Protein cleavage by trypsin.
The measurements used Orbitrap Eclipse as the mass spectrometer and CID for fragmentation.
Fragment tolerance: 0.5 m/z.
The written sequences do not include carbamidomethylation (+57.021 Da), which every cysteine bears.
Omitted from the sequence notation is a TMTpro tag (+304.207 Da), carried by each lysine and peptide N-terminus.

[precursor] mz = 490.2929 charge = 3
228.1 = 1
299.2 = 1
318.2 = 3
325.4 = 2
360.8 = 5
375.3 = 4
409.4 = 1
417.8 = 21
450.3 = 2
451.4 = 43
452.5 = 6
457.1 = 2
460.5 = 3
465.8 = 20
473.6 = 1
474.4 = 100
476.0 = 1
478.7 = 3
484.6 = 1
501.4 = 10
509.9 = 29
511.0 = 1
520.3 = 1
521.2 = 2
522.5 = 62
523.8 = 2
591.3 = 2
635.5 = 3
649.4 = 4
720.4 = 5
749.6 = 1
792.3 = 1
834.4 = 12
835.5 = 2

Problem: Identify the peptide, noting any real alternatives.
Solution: {"SQEANLAK": "secure"}

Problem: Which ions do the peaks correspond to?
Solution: 474.4 (b6(2+)); 522.5 (y2); 451.4 (y1); 509.9 (b7(2+)); 417.8 (b5(2+)); 834.4 (b5); 452.5 (y1 M+1); 360.8 (b4(2+)); 720.4 (b4); 375.3 (y4(2+)); 649.4 (b3); 635.5 (y3); 318.2 (y3(2+)); 835.5 (b5 M+1); 749.6 (y4)

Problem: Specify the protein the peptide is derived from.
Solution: Emopamil-binding protein-like (Ebpl, Q9D0P0), residues 196 to 203.

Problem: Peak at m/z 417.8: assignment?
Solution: That's b5(2+) at m/z 417.8, in other words the first 5 residues (SQEAN), charge 2+.